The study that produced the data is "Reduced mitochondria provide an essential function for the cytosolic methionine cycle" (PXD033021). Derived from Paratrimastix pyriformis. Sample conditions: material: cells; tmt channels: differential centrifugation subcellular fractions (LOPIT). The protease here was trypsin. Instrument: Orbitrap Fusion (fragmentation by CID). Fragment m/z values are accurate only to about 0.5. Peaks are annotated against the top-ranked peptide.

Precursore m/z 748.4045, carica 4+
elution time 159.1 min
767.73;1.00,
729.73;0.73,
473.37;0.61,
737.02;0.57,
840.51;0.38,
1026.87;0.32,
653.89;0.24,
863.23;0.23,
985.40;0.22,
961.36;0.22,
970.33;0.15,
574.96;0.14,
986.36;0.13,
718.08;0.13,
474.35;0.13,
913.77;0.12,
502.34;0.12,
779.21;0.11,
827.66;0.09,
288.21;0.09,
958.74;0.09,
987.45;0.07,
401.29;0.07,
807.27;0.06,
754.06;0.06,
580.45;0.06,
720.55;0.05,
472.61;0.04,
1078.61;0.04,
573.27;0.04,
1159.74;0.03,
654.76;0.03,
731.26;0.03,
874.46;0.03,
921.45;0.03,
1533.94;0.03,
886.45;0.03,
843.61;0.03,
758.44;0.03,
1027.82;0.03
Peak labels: {"767.73": "b(12)²⁺", "729.73": "y(12)²⁺", "473.37": "y(2)", "653.89": "b(10)²⁺", "863.23": "y(6)", "718.08": "b(11)²⁺", "474.35": "y(2) M+1", "779.21": "y(13)²⁺", "958.74": "b(16)²⁺", "580.45": "b(9)²⁺", "720.55": "y(12)-H2O²⁺", "1159.74": "b(9)", "874.46": "b(6)", "1533.94": "b(12)", "758.44": "b(12)-H2O²⁺"}
Possible identities:
  [TMT6plex]-ILMASEIDGFQVPEGVDPAGYVPK[TMT6plex] - 90%
PTMs: a TMT 6/10/11-plex tag on the N-terminus and a TMT 6/10/11-plex tag on K24
Formula: C131[13C]8H218N28[15N]2O40S
Calculated monoisotopic mass: 2989.5876 Da
Share of listed intensity explained: 53%
Bonds covered: 8 of 23
Source protein: Decapping nuclease (PAPYR_6546, A0ABQ8UGG1)
Position in protein: 202-225
Organism: Paratrimastix pyriformis
Precursor neutral mass: 2989.589 Da